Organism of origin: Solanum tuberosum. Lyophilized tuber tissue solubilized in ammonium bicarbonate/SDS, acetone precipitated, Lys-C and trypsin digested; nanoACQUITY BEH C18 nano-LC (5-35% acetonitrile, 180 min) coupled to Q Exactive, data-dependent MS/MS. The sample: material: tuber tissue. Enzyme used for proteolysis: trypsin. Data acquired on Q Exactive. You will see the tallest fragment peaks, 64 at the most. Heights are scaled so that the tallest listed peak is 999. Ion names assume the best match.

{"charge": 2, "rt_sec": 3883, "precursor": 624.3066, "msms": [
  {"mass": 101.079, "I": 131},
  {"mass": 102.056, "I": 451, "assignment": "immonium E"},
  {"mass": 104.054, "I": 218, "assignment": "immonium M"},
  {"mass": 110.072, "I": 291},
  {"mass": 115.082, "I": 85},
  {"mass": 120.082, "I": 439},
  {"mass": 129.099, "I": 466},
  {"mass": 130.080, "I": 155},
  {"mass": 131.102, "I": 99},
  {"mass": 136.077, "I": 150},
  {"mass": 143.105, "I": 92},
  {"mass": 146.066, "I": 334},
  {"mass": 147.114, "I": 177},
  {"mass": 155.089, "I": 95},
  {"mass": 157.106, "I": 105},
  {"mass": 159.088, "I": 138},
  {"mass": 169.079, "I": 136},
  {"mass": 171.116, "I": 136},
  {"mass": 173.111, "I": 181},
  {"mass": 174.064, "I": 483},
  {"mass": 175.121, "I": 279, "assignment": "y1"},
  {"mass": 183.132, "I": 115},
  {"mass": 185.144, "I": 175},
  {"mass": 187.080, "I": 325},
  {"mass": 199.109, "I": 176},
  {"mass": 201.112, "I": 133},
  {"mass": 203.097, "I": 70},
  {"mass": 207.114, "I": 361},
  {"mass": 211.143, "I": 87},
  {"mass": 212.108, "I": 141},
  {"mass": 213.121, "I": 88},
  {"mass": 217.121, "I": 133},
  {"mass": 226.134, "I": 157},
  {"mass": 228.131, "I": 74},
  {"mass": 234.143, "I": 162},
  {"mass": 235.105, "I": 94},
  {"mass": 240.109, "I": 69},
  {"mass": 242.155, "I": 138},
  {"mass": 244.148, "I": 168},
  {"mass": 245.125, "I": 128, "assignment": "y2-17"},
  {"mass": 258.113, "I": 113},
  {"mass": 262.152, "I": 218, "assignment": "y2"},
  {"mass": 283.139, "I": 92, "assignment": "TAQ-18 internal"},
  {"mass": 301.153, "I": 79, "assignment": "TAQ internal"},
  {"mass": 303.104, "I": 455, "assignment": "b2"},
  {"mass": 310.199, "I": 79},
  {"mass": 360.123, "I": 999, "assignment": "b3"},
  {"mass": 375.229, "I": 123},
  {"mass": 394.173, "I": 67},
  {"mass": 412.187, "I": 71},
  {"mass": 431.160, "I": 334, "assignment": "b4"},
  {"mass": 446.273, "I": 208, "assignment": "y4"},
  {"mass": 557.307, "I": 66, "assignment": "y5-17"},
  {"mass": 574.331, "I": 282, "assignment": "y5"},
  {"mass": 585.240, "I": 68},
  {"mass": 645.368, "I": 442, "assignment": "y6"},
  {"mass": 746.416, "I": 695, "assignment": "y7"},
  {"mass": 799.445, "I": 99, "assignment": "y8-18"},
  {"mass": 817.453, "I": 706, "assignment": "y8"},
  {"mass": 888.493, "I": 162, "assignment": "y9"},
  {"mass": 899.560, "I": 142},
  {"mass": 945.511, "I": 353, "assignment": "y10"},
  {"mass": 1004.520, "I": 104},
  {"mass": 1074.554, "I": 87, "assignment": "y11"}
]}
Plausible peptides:
* [Acetyl]-MEGAATAQALSR [99%]
PTMs: acetylation on the N-terminus; Calculated monoisotopic mass: 1246.5976 Da; Intensity explained: 47%; Cleavages seen: 10 of 11; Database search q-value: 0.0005; Precursor neutral mass: 1246.599 Da